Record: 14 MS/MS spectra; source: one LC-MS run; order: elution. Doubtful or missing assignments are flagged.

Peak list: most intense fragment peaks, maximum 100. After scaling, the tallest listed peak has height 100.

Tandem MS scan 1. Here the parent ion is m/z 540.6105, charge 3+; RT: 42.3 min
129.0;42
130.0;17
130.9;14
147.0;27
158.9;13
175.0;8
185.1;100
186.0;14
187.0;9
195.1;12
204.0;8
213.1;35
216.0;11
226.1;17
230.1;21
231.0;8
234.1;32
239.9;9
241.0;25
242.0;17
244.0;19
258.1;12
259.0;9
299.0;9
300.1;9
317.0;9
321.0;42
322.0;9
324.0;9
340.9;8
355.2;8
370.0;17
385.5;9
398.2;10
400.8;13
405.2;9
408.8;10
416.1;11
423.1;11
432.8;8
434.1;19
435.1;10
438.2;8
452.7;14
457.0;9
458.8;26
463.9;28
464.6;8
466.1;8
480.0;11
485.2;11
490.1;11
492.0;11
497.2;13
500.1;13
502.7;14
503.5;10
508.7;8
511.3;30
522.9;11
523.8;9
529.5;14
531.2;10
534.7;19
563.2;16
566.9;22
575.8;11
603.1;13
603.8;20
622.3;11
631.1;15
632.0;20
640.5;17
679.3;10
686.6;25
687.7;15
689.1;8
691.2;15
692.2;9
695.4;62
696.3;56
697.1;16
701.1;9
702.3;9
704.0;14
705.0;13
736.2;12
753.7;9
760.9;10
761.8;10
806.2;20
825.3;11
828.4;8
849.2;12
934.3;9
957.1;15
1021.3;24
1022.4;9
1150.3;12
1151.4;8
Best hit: VLQEESQN(+0.98)KEISSK [95%]
Peak annotations: y(1) +K 147.0; y(2) +S 234.1; y(3) +S 321.0; y(4) +I 434.1; y(5) +E 563.2; y(6) +K 691.2; y(7) +N(+0.98) 806.2; y(8) +Q 934.3; y(9) +S 1021.3; y(9)(2+) 511.3; y(10)(2+) +E 575.8; y(11)(2+) +E 640.5; y(13)(2+) +LQ 760.9; b(2) +VL 213.1; b(9)(2+) 529.5; y(1)-H2O 129.0; y(12)-H2O(2+) 695.4; b(2)-H2O 195.1; a(2) 185.1; p-H2O(3+) 534.7; y(6) 13C 692.2; y(9) 13C 1022.4

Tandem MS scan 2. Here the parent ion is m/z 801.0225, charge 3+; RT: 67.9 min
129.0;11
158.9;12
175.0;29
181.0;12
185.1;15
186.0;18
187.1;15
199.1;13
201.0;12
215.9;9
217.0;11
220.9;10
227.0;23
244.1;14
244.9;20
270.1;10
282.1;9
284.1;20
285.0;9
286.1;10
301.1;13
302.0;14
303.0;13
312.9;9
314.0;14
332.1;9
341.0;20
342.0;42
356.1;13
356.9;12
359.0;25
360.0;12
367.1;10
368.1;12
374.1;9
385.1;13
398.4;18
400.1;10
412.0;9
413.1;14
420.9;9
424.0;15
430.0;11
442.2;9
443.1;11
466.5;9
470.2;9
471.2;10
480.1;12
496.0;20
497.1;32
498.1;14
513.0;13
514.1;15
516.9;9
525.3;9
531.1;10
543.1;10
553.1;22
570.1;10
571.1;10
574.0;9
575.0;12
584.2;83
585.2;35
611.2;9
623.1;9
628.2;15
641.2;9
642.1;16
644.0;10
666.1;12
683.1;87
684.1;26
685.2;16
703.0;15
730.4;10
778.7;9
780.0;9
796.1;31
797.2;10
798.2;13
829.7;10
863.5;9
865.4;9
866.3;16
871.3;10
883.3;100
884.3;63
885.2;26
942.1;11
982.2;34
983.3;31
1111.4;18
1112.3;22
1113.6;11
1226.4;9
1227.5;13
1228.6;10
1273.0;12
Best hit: QDDATGAGQDSEN(+0.98)EVSLVSGHQR [65%] or QDDATGAGQ(+0.98)DSENEVSLVSGHQR [20%] or something else [15%]
Localization is not certain.
Peak annotations, taking the likeliest candidate: y(1) +R 175.0; y(4) +GHQ 497.1; y(5) +S 584.2; y(6) +V 683.1; y(7) +L 796.1; y(8) +S 883.3; y(9) +V 982.2; y(10) +E 1111.4; y(11) +N(+0.98) 1226.4; b(2) +QD 244.1; b(3) +D 359.0; b(4) +A 430.0; b(5) +T 531.1; b(5)-H2O 513.0; a(2) 215.9; b(3)-NH3 or y(6)(2+) 342.0; y(4)-NH3 or b(10)(2+) 480.1; y(4) 13C 498.1; y(5) 13C 585.2; y(6) 13C 684.1; y(7) 13C 797.2; y(8) 13C 884.3

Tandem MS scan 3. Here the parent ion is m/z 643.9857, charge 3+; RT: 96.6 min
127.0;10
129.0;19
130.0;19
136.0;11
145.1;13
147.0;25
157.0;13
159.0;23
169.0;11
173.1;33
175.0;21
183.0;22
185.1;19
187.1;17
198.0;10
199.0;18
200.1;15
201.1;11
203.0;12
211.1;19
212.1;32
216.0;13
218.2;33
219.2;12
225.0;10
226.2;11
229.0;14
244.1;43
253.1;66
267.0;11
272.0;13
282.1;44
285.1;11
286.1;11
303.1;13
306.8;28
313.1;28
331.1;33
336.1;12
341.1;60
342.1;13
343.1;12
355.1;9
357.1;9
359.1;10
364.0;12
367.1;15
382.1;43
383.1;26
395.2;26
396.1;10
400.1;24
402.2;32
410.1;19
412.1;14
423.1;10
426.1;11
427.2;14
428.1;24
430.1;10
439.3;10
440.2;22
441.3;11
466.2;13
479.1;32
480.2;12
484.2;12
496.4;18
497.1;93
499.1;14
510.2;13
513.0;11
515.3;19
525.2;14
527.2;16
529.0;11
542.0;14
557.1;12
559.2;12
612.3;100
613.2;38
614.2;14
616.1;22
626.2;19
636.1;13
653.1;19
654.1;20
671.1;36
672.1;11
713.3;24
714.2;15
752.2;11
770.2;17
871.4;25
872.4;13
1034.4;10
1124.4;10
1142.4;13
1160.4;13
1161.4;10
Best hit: N(+0.98)GASPNEVSSDGTTPLAIAK [98%]
Peak annotations: y(1) +K 147.0; y(2) +A 218.2; y(4) +AI 402.2; y(5) +L 515.3; y(6) +P 612.3; y(6)(2+) 306.8; y(7) +T 713.3; y(9) +GT 871.4; y(12) +SSD 1160.4; b(2) +N(+0.98)G 173.1; b(3) +A 244.1; b(5) +SP 428.1; b(6) +N 542.0; b(7) +E 671.1; b(8) +V 770.2; y(1)-H2O 129.0; y(3)-H2O 313.1; b(5)-H2O 410.1; b(7)-H2O 653.1; b(7)-NH3 654.1; b(4) or y(3) 331.1; b(8)-H2O or y(15)(2+) 752.2; y(6) 13C 613.2; b(7) 13C 672.1; y(9) 13C 872.4; y(12) 13C 1161.4

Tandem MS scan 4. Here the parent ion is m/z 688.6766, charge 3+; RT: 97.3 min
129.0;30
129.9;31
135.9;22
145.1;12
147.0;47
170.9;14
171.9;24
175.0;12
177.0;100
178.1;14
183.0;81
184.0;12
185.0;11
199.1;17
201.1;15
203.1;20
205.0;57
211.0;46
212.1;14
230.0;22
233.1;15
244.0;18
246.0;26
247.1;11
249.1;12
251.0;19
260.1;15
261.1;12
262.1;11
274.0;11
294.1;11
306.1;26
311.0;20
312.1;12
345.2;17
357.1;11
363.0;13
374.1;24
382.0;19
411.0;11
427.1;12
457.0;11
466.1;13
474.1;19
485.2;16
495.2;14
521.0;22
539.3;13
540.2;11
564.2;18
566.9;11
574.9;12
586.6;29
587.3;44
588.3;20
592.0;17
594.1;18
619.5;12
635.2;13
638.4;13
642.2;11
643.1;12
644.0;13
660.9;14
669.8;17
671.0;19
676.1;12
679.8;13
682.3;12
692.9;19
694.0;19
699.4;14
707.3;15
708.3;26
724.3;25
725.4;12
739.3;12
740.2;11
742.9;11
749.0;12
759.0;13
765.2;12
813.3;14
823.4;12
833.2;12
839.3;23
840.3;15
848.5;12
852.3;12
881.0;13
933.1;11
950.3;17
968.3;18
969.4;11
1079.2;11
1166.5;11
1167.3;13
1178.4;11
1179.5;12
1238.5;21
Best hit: GFTPLYM(+15.99)AAQEN(+0.98)HLEVVK [90%]
Peak annotations: y(1) +K 147.0; y(2) +V 246.0; y(3) +V 345.2; y(4) +E 474.1; y(5) +L 587.3; y(6) +H 724.3; y(7) +N(+0.98) 839.3; y(11) 1238.5; b(2) +GF 205.0; b(3) +T 306.1; b(12)(2+) 671.0; b(13)(2+) +H 739.3; y(1)-H2O 129.0; y(1)-NH3 129.9; y(6)-NH3 707.3; a(2) 177.0; b(9) or y(8) 968.3; immonium Y 135.9; y(5) 13C 588.3; y(6) 13C 725.4; y(7) 13C 840.3

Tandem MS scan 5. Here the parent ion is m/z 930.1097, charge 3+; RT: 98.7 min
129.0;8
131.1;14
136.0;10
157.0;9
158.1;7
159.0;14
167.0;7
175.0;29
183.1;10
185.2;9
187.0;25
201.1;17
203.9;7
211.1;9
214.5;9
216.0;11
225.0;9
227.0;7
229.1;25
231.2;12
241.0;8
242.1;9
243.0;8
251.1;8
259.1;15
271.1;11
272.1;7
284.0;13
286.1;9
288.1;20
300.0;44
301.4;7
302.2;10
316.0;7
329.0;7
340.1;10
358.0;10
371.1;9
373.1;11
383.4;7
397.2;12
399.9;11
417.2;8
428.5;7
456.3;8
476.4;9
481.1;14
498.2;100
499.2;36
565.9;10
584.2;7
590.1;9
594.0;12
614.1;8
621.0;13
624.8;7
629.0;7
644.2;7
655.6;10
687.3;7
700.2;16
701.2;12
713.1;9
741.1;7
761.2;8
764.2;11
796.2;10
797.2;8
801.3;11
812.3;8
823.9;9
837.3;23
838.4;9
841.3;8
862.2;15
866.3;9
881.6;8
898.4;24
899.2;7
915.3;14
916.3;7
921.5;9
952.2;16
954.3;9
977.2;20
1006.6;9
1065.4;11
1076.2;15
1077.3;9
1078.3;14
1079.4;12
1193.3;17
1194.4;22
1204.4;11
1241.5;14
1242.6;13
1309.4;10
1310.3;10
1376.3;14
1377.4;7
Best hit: IQGM(+15.99)EHLEN(+0.98)GPSVSVDYNTSDPLIR [85%] or IQGM(+15.99)EHLENGPSVSVDYN(+0.98)TSDPLIR [5%]
Localization is not certain.
Peak annotations, taking the likeliest candidate: y(1) +R 175.0; y(2) +I 288.1; y(3)(2+) +L 201.1; y(4) +P 498.2; y(6) +SD 700.2; y(7) +T 801.3; y(8) +N 915.3; b(2) +IQ 242.1; b(8) 954.3; b(12)(2+) 655.6; b(22)(2+) 1194.4; y(1)-H2O 157.0; b(2)-NH3 225.0; a(3) or y(2)-NH3 271.1; immonium Y 136.0; y(4) 13C 499.2; y(8) 13C 916.3

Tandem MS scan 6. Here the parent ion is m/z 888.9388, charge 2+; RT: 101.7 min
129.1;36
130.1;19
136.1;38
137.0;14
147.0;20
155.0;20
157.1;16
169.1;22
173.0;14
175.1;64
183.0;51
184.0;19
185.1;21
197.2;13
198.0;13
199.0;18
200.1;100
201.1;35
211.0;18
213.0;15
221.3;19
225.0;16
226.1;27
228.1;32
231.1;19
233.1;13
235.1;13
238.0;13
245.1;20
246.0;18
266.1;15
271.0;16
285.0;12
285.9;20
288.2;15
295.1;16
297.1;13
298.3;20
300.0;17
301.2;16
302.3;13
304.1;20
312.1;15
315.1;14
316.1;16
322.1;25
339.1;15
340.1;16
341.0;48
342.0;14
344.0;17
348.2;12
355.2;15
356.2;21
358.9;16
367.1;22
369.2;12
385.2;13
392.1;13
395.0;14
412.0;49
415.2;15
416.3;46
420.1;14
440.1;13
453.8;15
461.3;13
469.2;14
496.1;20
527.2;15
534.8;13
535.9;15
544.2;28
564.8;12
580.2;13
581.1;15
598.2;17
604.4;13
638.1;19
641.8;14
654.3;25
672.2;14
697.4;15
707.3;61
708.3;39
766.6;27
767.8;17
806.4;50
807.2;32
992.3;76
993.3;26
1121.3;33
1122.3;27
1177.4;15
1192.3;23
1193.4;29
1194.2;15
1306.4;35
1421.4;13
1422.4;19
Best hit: NLQN(+0.98)NAEWVYQGAIR [75%] or NLQNN(+0.98)AEWVYQGAIR [20%]
Localization is not certain.
Peak annotations, taking the likeliest candidate: y(1) +R 175.1; y(2) +I 288.2; y(4) +GA 416.3; y(5) +Q 544.2; y(6) +Y 707.3; y(7) +V 806.4; y(8) +W 992.3; y(9) +E 1121.3; y(11) +NA 1306.4; y(12) +N(+0.98) 1421.4; b(2) +NL 228.1; b(3) +Q 356.2; y(1)-H2O 157.1; y(3)-H2O 341.0; y(5)-NH3 527.2; b(2)-NH3 211.0; b(3)-NH3 339.1; b(6)-H2O 638.1; a(2) 200.1; immonium Y 136.1; y(7) 13C 807.2; y(8) 13C 993.3; y(9) 13C 1122.3

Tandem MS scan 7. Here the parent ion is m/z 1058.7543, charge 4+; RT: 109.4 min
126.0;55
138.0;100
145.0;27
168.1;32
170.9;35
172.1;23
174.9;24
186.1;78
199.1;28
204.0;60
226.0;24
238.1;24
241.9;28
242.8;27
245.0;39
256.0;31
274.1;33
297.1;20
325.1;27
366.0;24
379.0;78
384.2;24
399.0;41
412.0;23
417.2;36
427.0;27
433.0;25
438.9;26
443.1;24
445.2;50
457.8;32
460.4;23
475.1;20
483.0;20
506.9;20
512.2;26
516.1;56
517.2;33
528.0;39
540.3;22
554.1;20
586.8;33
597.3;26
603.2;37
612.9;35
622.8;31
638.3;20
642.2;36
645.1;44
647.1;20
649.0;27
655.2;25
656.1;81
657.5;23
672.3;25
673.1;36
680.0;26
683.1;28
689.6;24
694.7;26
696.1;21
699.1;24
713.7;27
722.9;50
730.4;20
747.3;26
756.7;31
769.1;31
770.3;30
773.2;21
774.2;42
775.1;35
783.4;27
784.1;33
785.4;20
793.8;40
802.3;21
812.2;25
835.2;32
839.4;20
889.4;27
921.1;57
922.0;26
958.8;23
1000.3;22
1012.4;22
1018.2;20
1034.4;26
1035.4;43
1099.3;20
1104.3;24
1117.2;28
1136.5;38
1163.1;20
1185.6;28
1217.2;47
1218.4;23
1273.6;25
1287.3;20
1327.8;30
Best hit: TPFVTHPGYDTGNGIQLPGTSGQQPSVGQQM(+15.99)IFEEHGFR isolated at M+1 [85%] or something else [15%]
Peak annotations: y(1) +R 174.9; y(3) +GF 379.0; y(4) +H 516.1; y(5) +E 645.1; y(6) +E 774.2; y(7) +F 921.1; y(8) +I 1034.4; y(15)(2+) 889.4; y(22)(2+) 1217.2; y(23)(2+) +L 1273.6; b(4) 445.2; b(6) +TH 683.1; b(9) +PGY 1000.3; b(14)(2+) 722.9; b(22)(2+) 1099.3; b(24)-H2O(2+) 1218.4; a(2) 170.9; a(6) or y(10)(2+) 655.2; y(7) 13C 922.0

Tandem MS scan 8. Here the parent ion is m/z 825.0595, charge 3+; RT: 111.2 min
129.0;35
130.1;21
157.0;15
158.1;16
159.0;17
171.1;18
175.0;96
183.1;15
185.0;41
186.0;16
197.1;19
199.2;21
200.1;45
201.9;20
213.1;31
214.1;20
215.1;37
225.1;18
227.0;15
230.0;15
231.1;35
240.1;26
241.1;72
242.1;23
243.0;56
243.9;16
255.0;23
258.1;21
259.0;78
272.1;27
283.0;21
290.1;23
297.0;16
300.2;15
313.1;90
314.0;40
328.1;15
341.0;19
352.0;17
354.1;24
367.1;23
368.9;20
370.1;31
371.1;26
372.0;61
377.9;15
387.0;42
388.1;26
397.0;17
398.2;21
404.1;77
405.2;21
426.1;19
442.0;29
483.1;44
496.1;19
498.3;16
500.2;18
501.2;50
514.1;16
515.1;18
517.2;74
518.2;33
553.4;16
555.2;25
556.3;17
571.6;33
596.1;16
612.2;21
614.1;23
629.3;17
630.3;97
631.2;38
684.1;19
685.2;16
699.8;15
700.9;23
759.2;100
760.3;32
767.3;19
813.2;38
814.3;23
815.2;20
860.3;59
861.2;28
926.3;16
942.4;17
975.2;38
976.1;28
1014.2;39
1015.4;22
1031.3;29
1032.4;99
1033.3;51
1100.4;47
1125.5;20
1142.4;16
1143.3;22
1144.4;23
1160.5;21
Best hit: IAQLEEELEEEQGN(+0.98)TELINDR [80%] or IAQLEEELEEEQGNTELIN(+0.98)DR [5%]
Localization is not certain.
Peak annotations, taking the likeliest candidate: y(1) +R 175.0; y(2) +D 290.1; y(3) +N 404.1; y(4) +I 517.2; y(4)(2+) 259.0; y(5) +L 630.3; y(6) +E 759.2; y(7) +T 860.3; y(8) +N(+0.98) 975.2; y(9) +G 1032.4; y(10) +Q 1160.5; b(2) +IA 185.0; b(3) +Q 313.1; b(4) +L 426.1; b(5) +E 555.2; b(6) +E 684.1; b(7) +E 813.2; b(8) +L 926.3; a(2) or y(1)-H2O 157.0; y(3) 13C 405.2; y(4) 13C 518.2; y(5) 13C 631.2; y(6) 13C 760.3; b(7) 13C 814.3; y(7) 13C 861.2; y(8) 13C 976.1; y(9) 13C 1033.3

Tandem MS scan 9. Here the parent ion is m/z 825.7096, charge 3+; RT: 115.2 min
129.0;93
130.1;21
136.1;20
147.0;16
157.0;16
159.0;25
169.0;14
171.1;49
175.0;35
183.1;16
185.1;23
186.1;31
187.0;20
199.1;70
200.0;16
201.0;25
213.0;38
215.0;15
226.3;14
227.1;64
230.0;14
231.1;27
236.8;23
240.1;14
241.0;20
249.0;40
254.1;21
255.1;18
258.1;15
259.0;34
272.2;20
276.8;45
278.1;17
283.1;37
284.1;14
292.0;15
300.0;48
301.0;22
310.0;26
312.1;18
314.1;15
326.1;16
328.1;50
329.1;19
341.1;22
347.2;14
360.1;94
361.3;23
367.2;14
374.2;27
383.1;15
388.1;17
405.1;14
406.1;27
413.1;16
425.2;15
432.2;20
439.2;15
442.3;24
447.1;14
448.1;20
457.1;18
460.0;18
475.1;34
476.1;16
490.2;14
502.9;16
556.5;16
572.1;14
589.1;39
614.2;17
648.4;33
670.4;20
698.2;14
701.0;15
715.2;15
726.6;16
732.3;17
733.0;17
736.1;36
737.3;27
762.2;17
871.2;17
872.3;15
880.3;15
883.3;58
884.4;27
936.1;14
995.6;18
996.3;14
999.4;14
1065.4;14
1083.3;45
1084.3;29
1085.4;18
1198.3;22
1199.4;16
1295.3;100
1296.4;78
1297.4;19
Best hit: TPEFEEFN(+0.98)GKPDSLFFNDGQR [90%]
Peak annotations: y(1) +R 175.0; y(3) +GQ 360.1; y(5) +ND 589.1; y(6) +F 736.1; y(7) +F 883.3; y(7)(2+) 442.3; y(8) +L 996.3; y(9) +S 1083.3; y(11)(2+) +PD 648.4; b(2) +TP 199.1; b(3) +E 328.1; b(7) 880.3; y(1)-H2O 157.0; y(5)-NH3 572.1; b(6)-H2O 715.2; a(2) 171.1; a(3) 300.0; a(4) 447.1; b(4)-H2O or y(4)-H2O 457.1; y(4) or b(4) 475.1; y(9)-H2O or y(18)-H2O(2+) 1065.4; y(7) 13C 884.4; y(9) 13C 1084.3

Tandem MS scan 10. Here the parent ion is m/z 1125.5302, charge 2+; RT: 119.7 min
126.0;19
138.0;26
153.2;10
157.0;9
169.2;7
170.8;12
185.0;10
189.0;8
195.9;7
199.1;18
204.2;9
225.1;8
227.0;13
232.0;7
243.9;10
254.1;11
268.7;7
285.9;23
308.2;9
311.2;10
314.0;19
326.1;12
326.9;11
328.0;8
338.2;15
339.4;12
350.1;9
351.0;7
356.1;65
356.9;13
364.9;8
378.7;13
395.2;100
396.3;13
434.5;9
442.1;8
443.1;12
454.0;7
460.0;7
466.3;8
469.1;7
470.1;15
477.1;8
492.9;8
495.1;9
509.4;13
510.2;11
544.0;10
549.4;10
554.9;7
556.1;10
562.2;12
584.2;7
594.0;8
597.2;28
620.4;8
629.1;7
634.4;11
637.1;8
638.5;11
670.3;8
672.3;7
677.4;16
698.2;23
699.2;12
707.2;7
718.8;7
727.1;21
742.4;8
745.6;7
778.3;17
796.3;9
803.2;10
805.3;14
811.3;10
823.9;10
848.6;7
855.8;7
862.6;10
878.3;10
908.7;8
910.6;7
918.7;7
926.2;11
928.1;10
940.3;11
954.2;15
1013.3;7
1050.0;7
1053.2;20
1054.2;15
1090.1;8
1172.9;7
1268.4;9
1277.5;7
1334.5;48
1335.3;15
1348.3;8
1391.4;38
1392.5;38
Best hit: SNTSPEELGPLANQ(+0.98)LTSDYGR [50%] or SNTSPEELGPLAN(+0.98)QLTSDYGR [30%] or SN(+0.98)TSPEELGPLANQLTSDYGR [15%]
Localization is not certain.
Peak annotations, taking the likeliest candidate: y(2) +GR 232.0; y(3) +Y 395.2; y(4) +D 510.2; y(5) +S 597.2; y(6) +T 698.2; y(7) +L 811.3; y(8) +Q(+0.98) 940.3; y(13) 1392.5; y(1)-H2O 157.0; y(4)-NH3 492.9; b(2)-NH3 185.0; b(3)-NH3 285.9; b(5)-H2O 469.1; b(5)-NH3 470.1; b(7)-H2O 727.1; y(3) 13C 396.3; y(6) 13C 699.2

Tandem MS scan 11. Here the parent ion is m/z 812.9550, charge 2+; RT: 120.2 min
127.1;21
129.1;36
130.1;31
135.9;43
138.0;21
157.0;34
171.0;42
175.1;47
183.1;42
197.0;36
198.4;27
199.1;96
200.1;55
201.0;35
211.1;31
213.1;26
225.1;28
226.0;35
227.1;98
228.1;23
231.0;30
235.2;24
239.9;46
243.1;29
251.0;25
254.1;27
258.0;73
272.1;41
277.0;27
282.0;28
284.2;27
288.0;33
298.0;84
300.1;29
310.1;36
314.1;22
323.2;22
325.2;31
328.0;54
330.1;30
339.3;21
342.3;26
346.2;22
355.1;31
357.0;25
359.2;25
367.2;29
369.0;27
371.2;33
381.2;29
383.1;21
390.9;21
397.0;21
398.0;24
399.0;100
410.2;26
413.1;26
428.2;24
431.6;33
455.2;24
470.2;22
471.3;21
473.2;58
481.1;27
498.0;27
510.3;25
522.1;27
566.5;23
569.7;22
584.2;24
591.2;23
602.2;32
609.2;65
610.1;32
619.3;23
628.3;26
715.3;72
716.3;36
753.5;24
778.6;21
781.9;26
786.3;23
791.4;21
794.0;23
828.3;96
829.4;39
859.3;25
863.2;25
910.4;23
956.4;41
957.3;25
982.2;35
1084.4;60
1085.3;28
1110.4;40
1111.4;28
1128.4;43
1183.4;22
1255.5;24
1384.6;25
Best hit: unknown

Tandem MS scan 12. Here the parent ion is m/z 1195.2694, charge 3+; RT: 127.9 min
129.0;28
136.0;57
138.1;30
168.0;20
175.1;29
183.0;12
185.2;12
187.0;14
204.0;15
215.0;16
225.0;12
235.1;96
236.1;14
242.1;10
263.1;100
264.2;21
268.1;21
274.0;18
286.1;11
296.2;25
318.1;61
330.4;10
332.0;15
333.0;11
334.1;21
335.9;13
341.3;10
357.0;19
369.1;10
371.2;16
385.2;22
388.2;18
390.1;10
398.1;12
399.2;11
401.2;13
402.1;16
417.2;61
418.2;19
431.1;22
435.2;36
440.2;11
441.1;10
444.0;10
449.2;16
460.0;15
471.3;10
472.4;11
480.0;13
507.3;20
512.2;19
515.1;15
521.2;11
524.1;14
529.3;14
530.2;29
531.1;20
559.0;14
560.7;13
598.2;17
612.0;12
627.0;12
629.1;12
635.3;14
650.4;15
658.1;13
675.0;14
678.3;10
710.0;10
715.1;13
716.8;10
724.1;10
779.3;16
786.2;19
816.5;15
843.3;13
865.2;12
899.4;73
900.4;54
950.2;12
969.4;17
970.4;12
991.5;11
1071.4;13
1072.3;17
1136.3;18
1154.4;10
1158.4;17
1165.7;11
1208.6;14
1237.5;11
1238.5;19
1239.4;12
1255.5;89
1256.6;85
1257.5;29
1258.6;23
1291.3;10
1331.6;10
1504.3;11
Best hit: VYATILNAGTN(+0.98)TDGFKEQGVTFPSGDIQEQLIR [40%] or VYATILN(+0.98)AGTNTDGFKEQGVTFPSGDIQEQLIR [25%] or VYATILNAGTNTDGFKEQ(+0.98)GVTFPSGDIQEQLIR [15%] or something else [20%]
Localization is not certain.
Peak annotations, taking the likeliest candidate: y(1) +R 175.1; y(3) +LI 401.2; y(4) +Q 529.3; y(7) +IQE 899.4; y(9) +GD 1071.4; y(10) +S 1158.4; y(11) +P 1255.5; b(2) +VY 263.1; b(3) +A 334.1; b(4) +T 435.2; b(19)(2+) 991.5; y(4)-NH3 512.2; y(11)-NH3 1238.5; b(4)-H2O 417.2; b(5)-H2O 530.2; a(2) 235.1; immonium Y 136.0; b(4)-H2O 13C 418.2; y(7) 13C 900.4; y(11)-NH3 13C 1239.4; y(11) 13C 1256.6

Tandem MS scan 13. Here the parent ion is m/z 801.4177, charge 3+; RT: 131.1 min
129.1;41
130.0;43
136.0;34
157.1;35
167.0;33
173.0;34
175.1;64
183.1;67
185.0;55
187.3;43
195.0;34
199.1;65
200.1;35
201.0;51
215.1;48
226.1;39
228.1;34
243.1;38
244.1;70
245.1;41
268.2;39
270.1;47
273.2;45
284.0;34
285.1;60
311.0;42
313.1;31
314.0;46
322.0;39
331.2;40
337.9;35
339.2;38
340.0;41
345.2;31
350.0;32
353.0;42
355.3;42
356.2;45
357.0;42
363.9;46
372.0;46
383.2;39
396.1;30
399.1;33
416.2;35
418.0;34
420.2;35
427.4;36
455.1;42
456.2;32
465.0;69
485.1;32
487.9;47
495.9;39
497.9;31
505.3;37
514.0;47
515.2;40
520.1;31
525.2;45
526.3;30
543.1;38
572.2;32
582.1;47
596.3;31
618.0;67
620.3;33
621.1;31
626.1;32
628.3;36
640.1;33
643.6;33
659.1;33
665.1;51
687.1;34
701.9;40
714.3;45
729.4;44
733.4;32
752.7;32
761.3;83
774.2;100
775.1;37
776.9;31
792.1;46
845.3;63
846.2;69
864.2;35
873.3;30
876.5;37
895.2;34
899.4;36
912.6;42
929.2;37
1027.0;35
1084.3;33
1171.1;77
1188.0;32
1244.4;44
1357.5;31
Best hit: TK(+43.01)VIESTQDLGNDLAGVMALQR [55%] or (+43.01)-TKVIESTQDLGNDLAGVMALQR [35%]
Localization is not certain.
Peak annotations, taking the likeliest candidate: y(3) +LQR 416.2; y(5) +MA 618.0; y(7) +GV 774.2; y(8) +A 845.3; y(12) 1244.4; y(13) +L 1357.5; b(3) +TK(+43.01)V 372.0; b(4) +I 485.1; b(12)(2+) 665.1; y(7) 13C 775.1

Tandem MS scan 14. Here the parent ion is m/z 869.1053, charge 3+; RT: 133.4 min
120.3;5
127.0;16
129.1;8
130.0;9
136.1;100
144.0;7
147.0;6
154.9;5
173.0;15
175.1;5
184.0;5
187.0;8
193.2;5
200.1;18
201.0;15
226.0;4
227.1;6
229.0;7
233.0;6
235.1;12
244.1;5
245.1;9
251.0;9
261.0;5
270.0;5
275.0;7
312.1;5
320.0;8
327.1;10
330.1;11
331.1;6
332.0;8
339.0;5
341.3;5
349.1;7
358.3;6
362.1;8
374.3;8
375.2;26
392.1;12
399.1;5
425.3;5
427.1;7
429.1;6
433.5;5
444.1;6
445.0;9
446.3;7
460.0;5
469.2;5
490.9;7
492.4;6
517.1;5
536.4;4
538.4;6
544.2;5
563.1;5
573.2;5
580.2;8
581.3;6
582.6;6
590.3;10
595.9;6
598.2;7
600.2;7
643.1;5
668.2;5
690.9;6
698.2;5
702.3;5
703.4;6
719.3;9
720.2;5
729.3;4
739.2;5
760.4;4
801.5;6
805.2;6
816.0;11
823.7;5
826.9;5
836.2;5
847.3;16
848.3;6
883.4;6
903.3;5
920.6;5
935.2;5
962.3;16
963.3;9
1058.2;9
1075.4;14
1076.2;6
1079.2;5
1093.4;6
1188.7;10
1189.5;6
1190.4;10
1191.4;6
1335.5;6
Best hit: K(+43.01)GYVSLEDYTAFLIDKESENIK [80%] or something else [20%]
Peak annotations: y(1) +K 147.0; y(3) +NI 374.3; y(5) +SE 590.3; y(6) +E 719.3; y(7) +K 847.3; y(8) +D 962.3; y(9) +I 1075.4; y(10) +L 1188.7; y(11)(2+) +F 668.2; y(18)(2+) 1058.2; b(2) +K(+43.01)G 229.0; b(3) +Y 392.1; y(1)-NH3 130.0; b(3)-NH3 375.2; a(1) 144.0; immonium Y 136.1; y(6) 13C 720.2; y(7) 13C 848.3; y(8) 13C 963.3; y(9) 13C 1076.2; y(10) 13C 1189.5

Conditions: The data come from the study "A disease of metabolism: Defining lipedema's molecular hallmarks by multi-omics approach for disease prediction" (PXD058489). This one is from Homo sapiens. Sample details: run type: fraction series; material: subcutaneous adipose tissue; fraction: gel slice 1. The enzyme used for digestion was trypsin. The peptides were measured on Orbitrap Fusion Lumos. The fragment scans are low resolution (about ±0.5 m/z).